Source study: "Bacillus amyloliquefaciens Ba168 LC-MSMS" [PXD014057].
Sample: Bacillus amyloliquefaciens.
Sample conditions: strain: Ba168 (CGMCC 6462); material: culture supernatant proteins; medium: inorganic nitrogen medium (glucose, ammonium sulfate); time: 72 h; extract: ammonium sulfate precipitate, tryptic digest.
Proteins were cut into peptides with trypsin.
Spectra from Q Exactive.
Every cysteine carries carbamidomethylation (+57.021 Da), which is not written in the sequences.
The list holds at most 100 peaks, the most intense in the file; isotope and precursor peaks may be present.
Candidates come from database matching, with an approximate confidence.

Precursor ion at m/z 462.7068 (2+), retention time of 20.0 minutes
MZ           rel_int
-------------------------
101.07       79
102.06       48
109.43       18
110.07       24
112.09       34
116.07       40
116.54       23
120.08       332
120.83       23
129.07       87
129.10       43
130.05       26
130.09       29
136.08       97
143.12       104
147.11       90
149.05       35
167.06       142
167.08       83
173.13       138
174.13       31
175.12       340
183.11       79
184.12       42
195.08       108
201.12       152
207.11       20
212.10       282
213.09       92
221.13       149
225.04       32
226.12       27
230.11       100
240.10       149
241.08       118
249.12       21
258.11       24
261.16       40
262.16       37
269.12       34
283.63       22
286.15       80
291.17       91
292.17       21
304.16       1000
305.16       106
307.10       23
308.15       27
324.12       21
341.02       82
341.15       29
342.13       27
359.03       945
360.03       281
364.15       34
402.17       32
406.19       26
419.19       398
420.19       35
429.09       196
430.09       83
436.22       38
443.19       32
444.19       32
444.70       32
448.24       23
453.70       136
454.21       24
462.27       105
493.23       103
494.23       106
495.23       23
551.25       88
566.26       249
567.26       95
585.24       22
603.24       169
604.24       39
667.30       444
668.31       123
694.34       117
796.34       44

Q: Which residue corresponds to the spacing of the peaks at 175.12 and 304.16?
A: The gap equals 129.04 and corresponds to glutamate (E), which has a residue mass of 129.04.

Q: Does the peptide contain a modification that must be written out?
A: No, none.

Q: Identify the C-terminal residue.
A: Arginine (R).

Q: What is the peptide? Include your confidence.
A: QETFDER
Assignment confidence: 99%

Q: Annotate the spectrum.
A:
175.12 → y(1)
304.16 → y(2)
419.19 → y(3)
566.26 → y(4)
283.63 → y(4)^2
667.30 → y(5)
258.11 → b(2)
286.15 → y(2)-H2O
402.17 → y(3)-NH3
240.10 → b(2)-H2O
241.08 → b(2)-NH3
341.15 → b(3)-H2O
342.13 → b(3)-NH3
603.24 → b(5)-H2O
101.07 → a(1)
230.11 → a(2)
453.70 → prec-H2O^2
221.13 → TF-CO internal
249.12 → TF internal
364.15 → TFD internal
102.06 → immonium E
112.09 → immonium R-NH3
120.08 → immonium F
305.16 → y(2) M+1
420.19 → y(3) M+1
454.21 → prec-H2O^2 M+1
567.26 → y(4) M+1
604.24 → b(5)-H2O M+1
668.31 → y(5) M+1

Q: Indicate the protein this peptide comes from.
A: Glycosyltransferase (PV946_10305, A0AAP3YEC3), residues 191 to 197; the same sequence is also encoded elsewhere (other genes: 1).

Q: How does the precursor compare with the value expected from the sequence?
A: The error is +0.6 ppm, given a calculated m/z of 462.7065.